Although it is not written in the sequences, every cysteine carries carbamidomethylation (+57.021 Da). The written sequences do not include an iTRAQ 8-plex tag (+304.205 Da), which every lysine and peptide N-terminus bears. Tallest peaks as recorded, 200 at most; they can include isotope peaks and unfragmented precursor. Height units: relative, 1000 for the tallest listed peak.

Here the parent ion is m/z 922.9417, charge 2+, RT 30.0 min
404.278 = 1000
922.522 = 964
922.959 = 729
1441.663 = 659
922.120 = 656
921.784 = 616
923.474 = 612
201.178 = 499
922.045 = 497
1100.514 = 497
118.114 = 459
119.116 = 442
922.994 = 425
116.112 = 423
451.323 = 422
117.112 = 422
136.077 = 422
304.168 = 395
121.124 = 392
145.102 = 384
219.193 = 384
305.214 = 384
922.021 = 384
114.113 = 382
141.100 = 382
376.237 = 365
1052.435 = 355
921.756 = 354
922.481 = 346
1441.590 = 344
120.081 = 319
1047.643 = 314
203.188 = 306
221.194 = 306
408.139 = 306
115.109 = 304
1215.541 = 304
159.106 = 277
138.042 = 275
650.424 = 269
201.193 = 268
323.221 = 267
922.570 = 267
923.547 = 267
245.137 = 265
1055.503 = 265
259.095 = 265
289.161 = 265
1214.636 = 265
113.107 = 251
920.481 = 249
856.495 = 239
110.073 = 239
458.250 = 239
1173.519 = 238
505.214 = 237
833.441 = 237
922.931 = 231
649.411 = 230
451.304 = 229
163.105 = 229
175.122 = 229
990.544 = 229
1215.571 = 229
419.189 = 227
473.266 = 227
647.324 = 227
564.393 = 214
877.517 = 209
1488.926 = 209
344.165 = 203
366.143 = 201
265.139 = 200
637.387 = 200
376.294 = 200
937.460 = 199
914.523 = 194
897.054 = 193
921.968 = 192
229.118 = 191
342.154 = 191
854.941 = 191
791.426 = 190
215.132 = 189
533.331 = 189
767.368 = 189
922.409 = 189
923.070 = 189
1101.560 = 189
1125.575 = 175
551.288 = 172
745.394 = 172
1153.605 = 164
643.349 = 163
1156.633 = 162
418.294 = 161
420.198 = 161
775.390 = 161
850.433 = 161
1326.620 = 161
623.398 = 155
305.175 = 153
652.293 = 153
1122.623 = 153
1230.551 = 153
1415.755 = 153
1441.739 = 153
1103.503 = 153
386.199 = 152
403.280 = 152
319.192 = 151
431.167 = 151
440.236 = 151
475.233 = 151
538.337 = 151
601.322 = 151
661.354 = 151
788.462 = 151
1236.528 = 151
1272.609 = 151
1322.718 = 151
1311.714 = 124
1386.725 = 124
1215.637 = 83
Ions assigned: 175.122 [y1 +R]; 289.161 [y2 +N]; 937.460 [y8]; 1100.514 [y9 +Y]; 1215.541 [y10 +N[Deamidated]]; 1441.663 [y12 +PE]; 404.278 [b1 +V]; 745.394 [b4 +PEN[Deamidated]]; 1441.739 [b10]; 1326.620 [y11-H2O]; 990.544 [b6-NH3]; 376.294 [a1]; 922.959 [precursor++]; 136.077 [immonium Y]; 305.214 [cleaved tag]; 113.107 [reporter ion]; 114.113 [reporter ion]; 115.109 [reporter ion]; 116.112 [reporter ion]; 117.112 [reporter ion]; 118.114 [reporter ion]; 119.116 [reporter ion]; 923.474 [precursor++ 13C]
Proposed peptides:
#1 VPEN[Deamidated]YVFVMGDNR - 0.99
PTMs: deamidation on N4
Formula: C75[13C]7H125N20[15N]O25S
Calculated monoisotopic mass: 1843.9081 Da
Cleavages seen: 7 of 12
Measured neutral mass: 1843.869 Da
Stretches of unproven order: P2-E3, V6-G10

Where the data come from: The biological source of the sample is Arachis hypogaea. Conditions of this sample: run type: fraction series; material: shell; extract: high-pH reversed-phase peptide fraction; itraq channels: mixed treatment conditions. The sample was digested using trypsin. The instrument used was TripleTOF 5600.